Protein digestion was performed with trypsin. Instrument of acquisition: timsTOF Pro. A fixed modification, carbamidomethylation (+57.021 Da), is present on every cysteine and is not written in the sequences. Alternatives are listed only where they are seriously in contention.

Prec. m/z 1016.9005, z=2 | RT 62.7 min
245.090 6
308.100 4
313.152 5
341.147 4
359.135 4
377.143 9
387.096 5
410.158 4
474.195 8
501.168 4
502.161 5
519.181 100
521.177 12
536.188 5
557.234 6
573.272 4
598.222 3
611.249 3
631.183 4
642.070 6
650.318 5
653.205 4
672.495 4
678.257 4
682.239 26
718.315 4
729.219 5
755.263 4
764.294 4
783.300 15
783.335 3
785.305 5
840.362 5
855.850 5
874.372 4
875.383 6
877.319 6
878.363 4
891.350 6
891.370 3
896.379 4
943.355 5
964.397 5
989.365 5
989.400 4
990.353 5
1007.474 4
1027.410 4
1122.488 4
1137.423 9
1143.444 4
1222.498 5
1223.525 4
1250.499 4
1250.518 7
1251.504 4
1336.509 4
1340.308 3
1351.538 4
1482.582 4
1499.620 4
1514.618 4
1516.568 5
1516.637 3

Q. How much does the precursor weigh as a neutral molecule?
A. It comes to 2031.786 Da, via (m/z − 1.00728) × 2.

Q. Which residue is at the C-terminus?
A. That is cysteine (C).

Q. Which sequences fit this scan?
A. DFNPVCGTDMITYPNEC 0.99

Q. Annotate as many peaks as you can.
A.
245.090,b(2)-H2O
359.135,b(3)-H2O
377.143,b(3)
474.195,b(4)
501.168,y(4)-H2O
502.161,y(4)-NH3
519.181,y(4)
573.272,b(5)
682.239,y(5)
783.300,y(6)
878.363,y(7)-H2O
891.370,b(8)
896.379,y(7)
989.365,b(9)-NH3
1027.410,y(8)
1137.423,b(10)
1250.518,b(11)
1351.538,b(12)
1514.618,b(13)

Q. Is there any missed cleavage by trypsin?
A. Zero.

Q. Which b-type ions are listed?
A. b3, b4, b5, b8, b10, b11, b12 and b13.

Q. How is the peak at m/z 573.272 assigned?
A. m/z 573.272 is assigned as b(5), that is, the first 5 residues (DFNPV), charge 1+.